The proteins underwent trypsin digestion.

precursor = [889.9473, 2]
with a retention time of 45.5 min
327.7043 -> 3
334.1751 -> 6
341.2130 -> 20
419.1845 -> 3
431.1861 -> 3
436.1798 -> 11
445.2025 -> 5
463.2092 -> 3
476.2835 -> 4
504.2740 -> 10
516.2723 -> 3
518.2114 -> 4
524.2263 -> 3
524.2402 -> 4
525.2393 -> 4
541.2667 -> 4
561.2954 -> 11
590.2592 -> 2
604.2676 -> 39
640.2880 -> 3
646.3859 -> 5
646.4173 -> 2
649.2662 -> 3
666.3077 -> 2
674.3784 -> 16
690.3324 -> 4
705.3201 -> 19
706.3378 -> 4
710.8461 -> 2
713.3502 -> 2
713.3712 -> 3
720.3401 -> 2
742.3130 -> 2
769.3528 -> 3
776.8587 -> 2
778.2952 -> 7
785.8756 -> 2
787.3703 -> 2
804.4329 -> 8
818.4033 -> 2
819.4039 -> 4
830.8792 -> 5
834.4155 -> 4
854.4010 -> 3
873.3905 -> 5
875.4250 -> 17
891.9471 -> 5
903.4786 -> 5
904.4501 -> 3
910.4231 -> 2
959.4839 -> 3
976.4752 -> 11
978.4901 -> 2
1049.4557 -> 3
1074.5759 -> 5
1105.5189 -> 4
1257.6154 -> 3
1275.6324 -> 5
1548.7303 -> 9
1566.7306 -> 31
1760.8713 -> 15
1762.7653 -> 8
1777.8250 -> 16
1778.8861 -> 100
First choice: unassigned
Neutral mass: 1777.880 Da